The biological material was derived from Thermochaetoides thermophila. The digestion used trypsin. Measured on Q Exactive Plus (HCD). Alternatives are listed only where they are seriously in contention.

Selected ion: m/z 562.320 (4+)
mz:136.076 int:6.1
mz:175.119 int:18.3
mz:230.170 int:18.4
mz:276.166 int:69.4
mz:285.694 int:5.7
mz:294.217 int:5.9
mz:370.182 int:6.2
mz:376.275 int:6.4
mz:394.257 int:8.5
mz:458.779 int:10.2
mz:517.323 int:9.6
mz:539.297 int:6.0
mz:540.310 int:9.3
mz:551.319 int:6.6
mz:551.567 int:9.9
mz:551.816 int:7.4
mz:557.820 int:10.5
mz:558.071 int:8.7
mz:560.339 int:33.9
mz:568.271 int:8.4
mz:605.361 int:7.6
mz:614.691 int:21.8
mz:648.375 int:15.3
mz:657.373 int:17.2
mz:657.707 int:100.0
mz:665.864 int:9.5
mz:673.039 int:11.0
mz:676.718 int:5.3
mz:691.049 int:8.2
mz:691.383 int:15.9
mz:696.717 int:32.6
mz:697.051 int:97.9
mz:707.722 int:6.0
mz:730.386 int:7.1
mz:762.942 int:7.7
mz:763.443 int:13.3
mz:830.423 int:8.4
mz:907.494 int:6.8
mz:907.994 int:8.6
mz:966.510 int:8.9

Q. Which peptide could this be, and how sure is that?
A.
1. (+229.16)-K(+229.16)AEEYLK(+229.16)EYETR, 0.99

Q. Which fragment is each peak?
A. 136.076 [Imm-Y], 175.119 [y_1], 230.170 [intact tag], 276.166 [y_2], 294.217 [b_1^2+], 394.257 [b_3^2+], 458.779 [b_4^2+], 517.323 [b_7^3+], 540.310 [b_5^2+], 557.820 [precursor-18^4+], 558.071 [precursor-18^4+ isotope], 560.339 [b_8^3+], 568.271 [y_4], 614.691 [b_9^3+], 657.707 [b_10^3+], 665.864 [y_8^2+], 691.383 [b_11^3+], 730.386 [y_9^2+], 830.423 [y_11^2+]

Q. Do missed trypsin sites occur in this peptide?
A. 2 (after K1 and K7).

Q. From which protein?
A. Inosine-5'-monophosphate dehydrogenase (CTHT_0060430, G0SF13, Chaetomium thermophilum), residues 21 to 32.

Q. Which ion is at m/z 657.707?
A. Assignment for m/z 657.707: b_10^3+, i.e. the first 10 residues (KAEEYLKEYE), charge 3+.

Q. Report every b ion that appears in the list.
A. b1, b3, b4, b5, b7, b8, b9, b10 and b11.